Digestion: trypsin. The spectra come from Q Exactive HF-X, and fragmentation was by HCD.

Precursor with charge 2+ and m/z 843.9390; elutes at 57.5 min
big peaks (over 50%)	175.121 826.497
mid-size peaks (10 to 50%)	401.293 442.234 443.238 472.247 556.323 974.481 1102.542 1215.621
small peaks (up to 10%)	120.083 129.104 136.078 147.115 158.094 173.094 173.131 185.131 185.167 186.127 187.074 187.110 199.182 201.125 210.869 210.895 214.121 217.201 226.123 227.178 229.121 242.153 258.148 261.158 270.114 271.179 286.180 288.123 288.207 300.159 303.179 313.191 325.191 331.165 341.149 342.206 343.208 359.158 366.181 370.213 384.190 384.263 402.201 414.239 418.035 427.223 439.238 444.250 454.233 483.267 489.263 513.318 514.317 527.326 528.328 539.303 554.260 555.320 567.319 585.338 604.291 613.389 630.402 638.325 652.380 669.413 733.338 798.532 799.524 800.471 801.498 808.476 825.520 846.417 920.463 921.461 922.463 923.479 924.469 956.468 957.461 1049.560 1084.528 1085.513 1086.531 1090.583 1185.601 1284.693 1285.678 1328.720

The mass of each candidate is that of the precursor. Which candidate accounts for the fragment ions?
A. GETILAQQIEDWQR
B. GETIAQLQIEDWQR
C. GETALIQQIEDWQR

GETALIQQIEDWQR, option C. Looking at matched b and y ions, we get 10 for A, 11 for B and 14 for C.

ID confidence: 99%
Peak assignments: 158.094 y1-NH3; 175.121 y1; 187.074 b2; 270.114 b3-H2O; 286.180 int. TAL; 288.123 b3; 303.179 y2; 331.165 a4; 341.149 b4-H2O; 359.158 b4; 370.213 int. IQQ; 444.250 a5; 454.233 b5-H2O; 472.247 b5; 489.263 y3; 567.319 b6-H2O; 604.291 y4; 733.338 y5; 846.417 y6; 956.468 y7-H2O; 957.461 y7-NH3; 974.481 y7; 1084.528 y8-H2O; 1085.513 y8-NH3; 1102.542 y8; 1215.621 y9; 1328.720 y10